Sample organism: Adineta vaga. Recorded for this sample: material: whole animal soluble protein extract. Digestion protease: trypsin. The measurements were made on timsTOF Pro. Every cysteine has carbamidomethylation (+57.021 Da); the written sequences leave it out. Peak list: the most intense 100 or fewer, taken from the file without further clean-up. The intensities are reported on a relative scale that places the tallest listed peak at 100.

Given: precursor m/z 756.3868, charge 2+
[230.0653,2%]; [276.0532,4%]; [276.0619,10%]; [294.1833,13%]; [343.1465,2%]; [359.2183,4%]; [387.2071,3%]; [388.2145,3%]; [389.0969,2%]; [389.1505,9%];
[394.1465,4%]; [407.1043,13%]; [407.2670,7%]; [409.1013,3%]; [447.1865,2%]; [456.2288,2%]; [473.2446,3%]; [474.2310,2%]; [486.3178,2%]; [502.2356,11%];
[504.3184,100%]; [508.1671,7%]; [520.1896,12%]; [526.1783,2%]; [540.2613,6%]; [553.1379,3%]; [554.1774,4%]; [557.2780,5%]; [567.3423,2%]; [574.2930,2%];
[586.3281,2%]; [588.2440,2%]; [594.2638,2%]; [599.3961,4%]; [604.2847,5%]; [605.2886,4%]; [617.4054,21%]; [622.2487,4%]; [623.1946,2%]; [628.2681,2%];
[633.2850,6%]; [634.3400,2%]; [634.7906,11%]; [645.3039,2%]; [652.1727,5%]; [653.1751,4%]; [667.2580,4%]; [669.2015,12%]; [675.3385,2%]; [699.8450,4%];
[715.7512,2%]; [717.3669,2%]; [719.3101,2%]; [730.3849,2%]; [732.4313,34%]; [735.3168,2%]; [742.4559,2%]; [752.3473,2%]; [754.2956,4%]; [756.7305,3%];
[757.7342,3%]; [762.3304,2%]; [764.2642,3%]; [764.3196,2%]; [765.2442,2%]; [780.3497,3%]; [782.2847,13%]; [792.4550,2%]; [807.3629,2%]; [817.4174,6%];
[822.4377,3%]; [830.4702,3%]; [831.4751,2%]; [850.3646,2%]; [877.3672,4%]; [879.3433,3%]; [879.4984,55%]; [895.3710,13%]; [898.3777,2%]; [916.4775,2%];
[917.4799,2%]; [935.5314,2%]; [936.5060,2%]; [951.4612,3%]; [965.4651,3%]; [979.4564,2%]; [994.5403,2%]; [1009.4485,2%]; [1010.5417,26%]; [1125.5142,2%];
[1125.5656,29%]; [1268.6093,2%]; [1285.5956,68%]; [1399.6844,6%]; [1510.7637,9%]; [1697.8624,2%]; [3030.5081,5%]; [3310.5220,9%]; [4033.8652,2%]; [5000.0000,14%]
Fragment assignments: 294.1833 = y(2)+ +FK, 732.4313 = y(6)+, 879.4984 = y(7)+ +F, 1010.5417 = y(8)+ +M, 1125.5656 = y(9)+ +D, 1285.5956 = y(10)+ +C, 699.8450 = y(11)++ +L, 387.2071 = b(3)+ +LLC, 502.2356 = b(4)+ +D, 633.2850 = b(5)+ +M, 780.3497 = b(6)+ +F, 634.7906 = y(10)-NH3++, 762.3304 = b(6)-H2O+, 359.2183 = a(3)+, 752.3473 = a(6)+, 389.1505 = internal-LCD, 394.1465 = internal-DMF, 407.1043 = internal-CDM, 520.1896 = internal-LCDM, 554.1774 = internal-CDMF
Suggested sequence: LLCDMFEIPVFK
Match probability: 99%
Modifications: only the fixed ones | Molecular formula: C71H110N14O18S2 | Theoretical neutral mass: 1510.7564 Da | Precursor error: +1.8 ppm | Intensity explained: 44% | Bonds covered: 7 of 11 | Measured neutral mass: 1510.759 Da